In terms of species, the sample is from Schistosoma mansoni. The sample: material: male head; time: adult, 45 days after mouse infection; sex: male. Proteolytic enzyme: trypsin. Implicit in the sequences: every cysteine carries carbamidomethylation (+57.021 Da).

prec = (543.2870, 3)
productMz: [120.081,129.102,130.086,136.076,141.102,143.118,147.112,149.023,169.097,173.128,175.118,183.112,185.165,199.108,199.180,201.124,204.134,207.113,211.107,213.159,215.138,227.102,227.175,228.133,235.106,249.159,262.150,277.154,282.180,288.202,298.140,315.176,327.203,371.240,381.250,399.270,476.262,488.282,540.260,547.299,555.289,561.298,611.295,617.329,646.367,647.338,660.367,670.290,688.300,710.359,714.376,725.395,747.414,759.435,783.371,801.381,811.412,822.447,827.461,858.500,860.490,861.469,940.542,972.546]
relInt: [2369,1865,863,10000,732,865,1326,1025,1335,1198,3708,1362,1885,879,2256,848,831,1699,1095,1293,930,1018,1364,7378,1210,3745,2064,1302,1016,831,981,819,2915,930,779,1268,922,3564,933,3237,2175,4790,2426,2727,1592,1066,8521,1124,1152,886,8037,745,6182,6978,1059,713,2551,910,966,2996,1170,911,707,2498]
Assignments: y1+ 175.118; y4+ 488.282; y5+ 617.329; y6+ 714.376; y7+ 827.461; y8+ 940.542; b2+ 235.106; b6+ 688.300; b7+ 801.381; b6-H2O+ 670.290; b7-H2O+ 783.371; a2+ 207.113; int(PEA) 298.140; imm(Y) 136.076
Interpretation: AYTNHTILPEALER
P(correct): 99%
PTMs: none; Formula: C72H114N20O23; Error: +1.6 ppm; Cleavages seen: 7 of 13; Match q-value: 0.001; Protein's organism: Schistosoma mansoni; Termini: one end was not made by the enzyme; Order taken from the database: A1-Y2, T3-T6, A11-E13